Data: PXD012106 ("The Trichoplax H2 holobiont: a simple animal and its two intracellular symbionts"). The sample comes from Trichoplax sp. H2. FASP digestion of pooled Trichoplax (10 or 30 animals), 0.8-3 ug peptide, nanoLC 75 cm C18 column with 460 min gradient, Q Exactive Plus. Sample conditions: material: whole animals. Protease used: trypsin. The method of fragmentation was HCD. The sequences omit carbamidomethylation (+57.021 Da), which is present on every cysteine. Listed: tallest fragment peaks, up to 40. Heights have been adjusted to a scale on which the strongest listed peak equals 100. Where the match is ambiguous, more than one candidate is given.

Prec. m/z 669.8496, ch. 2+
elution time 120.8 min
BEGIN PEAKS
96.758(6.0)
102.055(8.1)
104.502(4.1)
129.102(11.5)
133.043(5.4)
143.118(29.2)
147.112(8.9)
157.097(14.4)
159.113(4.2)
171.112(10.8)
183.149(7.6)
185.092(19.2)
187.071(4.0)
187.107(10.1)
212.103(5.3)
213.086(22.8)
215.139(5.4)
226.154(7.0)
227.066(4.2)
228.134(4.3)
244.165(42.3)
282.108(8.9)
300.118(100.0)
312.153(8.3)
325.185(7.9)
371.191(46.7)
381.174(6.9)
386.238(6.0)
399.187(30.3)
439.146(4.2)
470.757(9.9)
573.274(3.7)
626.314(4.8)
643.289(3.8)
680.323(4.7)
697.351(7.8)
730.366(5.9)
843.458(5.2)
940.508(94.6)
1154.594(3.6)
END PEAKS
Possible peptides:
- SPDVPINTEAAPK 0.99
Modifications: none
Elemental formula: C58H95N15O21
Bonds covered: 8 of 12
Observed mass: 1337.685 Da
Identified fragments: 300.118 b3+, 940.508 y9+, 371.191 a4+, 244.165 y2+, 399.187 b4+, 213.086 internal-PD, 185.092 b2+, 157.097 a2+, 129.102 y1-H2O+, 470.757 y9++, 147.112 y1+, 282.108 b3-H2O+, 312.153 internal-PDV, 102.055 E immonium, 325.185 internal-PIN, 226.154 y2-H2O+, 381.174 b4-H2O+, 386.238 y4+, 730.366 y7+, 843.458 y8+, 626.314 internal-PINTEA, 228.134 internal-IN, 1154.594 y11+